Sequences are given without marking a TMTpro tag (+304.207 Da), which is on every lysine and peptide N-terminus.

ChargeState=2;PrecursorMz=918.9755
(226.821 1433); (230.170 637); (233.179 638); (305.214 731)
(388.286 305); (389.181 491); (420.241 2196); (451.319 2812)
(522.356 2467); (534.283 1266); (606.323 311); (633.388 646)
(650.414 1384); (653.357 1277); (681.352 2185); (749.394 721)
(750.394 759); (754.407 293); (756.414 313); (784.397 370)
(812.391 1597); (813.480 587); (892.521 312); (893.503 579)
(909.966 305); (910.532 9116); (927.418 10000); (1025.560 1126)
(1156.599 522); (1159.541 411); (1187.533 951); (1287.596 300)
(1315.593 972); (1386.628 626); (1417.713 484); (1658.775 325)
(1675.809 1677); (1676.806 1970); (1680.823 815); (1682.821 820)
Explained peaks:
| m/z | ion |
|---|---|
| 451.32 | y1 +K |
| 522.36 | y2 +A |
| 650.41 | y3 +Q |
| 813.48 | y4 +Y |
| 910.53 | y5 +P |
| 1025.56 | y6 +D |
| 1156.60 | y7 +M |
| 1417.71 | y9 +NF |
| 420.24 | b1 +D |
| 534.28 | b2 +N |
| 681.35 | b3 +F |
| 812.39 | b4 +M |
| 927.42 | b5 +D |
| 1187.53 | b7 +PY |
| 1315.59 | b8 +Q |
| 1386.63 | b9 +A |
| 633.39 | y3-NH3 |
| 893.50 | y5-NH3 |
| 653.36 | a3 |
| 784.40 | a4 |
| 1159.54 | a7 |
| 1287.60 | a8 |
| 909.97 | prec-H2O++ |
| 389.18 | int. PYQ |
| 305.21 | tag ion |
Rank 1: DNFMDPYQAK (99%)
Mods: only the fixed ones; Chemical formula: C70[13C]14H127N15[15N]4O24S; Calculated monoisotopic mass: 1835.9373 Da; Explained intensity: 79%; Source protein: ATP-dependent Clp protease proteolytic subunit (clpP, Q6MH11); Precursor neutral mass: 1835.936 Da

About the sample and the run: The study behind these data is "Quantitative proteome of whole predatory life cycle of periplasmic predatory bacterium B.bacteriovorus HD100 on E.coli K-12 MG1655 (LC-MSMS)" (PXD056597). The sample originates from Bdellovibrio bacteriovorus HD100. The sample: strain: HD100 and K-12 MG1655; material: cell pellet; genotype: wild type; medium: Ca/HEPES buffer. The sample was digested using trypsin. The mass spectrometer used for acquisition was Orbitrap Fusion Lumos.